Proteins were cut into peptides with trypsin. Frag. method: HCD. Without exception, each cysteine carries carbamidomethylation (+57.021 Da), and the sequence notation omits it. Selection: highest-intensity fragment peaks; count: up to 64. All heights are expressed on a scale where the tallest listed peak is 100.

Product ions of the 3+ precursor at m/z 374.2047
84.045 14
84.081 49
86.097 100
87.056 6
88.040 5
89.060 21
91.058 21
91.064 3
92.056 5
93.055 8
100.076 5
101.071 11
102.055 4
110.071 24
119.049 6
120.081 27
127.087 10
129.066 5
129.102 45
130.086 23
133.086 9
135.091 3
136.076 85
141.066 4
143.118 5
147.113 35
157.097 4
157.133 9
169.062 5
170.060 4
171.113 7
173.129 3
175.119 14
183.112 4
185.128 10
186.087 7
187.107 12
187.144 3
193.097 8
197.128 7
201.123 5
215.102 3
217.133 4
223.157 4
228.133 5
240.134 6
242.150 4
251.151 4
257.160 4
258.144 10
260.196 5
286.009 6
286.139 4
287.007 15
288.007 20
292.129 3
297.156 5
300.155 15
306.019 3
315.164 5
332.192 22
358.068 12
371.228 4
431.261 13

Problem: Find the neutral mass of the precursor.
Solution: 1119.592 Da; that is (m/z − 1.00728) times 3.

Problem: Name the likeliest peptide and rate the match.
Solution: LADVAGYVGQK
Match confidence: 98%

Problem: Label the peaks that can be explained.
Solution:
  86.097 imm L/I
  136.076 imm Y
  84.081 imm K-NH3
  129.102 y1-H2O
  147.113 y1
  130.086 y1-NH3
  332.192 y3
  300.155 b3
  84.045 imm Q-NH3
  431.261 y4
  187.107 internal DV-CO
  101.071 imm Q
  258.144 y2-NH3
  185.128 b2
  157.133 a2
  186.087 internal GQ
  171.113 internal VA
  143.118 internal VA-CO
  315.164 y3-NH3
  129.066 internal AG
  228.133 internal VAG
  88.040 imm D
  157.097 internal VG
  257.160 y2-H2O
  286.139 internal ADV
  292.129 internal AGY
  215.102 internal DV

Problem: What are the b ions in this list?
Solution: b2 and b3.

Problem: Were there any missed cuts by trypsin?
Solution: No site was missed.

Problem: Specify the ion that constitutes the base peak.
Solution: The identity of the m/z 86.097 peak is imm L/I: the immonium ion of leucine or isoleucine.